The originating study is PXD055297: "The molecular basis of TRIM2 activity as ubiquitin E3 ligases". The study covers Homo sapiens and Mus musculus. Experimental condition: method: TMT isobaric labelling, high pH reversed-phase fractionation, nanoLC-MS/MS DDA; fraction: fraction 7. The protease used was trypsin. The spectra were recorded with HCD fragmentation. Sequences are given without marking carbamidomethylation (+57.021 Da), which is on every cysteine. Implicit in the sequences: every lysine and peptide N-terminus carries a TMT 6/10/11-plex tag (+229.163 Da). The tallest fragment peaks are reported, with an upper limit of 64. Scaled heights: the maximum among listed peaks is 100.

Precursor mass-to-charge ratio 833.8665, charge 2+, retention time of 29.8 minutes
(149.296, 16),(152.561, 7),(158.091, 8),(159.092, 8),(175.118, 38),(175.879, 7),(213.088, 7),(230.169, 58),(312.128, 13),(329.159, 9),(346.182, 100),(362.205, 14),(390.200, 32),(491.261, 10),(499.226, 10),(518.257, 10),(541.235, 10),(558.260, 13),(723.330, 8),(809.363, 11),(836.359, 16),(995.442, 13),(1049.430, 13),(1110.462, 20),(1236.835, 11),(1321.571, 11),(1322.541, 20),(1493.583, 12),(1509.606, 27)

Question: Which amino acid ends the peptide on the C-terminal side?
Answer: Arginine (R)

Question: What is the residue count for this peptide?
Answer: 12 amino acid residues.

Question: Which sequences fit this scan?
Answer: CQTGCWSPDGNR
Estimated confidence: 99%
Alternative assignments: n/a

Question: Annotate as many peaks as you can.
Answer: 158.09 y1-NH3 | 159.09 imm W | 175.12 y1 | 213.09 internal-PD | 230.17 intact tag | 329.16 y3-NH3 | 346.18 y3 | 362.21 a1 | 390.20 b1 | 518.26 b2 | 541.24 y5-NH3 | 558.26 y5 | 836.36 b5

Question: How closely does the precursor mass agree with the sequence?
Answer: The mass error is -0.4 ppm, as the calculated m/z is 833.8668.